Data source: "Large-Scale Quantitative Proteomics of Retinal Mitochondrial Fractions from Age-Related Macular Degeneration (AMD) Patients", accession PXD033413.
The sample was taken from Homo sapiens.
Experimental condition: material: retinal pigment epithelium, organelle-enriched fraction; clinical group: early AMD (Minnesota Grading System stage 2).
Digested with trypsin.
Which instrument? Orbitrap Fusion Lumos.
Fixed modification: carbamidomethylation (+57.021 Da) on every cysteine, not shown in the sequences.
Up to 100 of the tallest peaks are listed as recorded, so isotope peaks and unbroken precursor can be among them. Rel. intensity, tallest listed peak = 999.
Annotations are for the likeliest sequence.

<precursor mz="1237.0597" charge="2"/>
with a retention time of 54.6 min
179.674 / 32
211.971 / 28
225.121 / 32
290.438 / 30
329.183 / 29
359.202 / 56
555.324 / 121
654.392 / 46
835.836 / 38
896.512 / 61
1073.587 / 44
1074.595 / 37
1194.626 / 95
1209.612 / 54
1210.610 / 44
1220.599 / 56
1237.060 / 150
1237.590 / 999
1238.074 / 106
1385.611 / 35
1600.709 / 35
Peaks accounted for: 359.202: y(3) | 555.324: y(5) | 654.392: y(6) | 896.512: y(8) | 1237.060: precursor^2 | 1600.709: y(14)
Matches: {"VADAKGDSESEEDEDLEVPVPSR": "60%"}
Observed mass: 2472.105 Da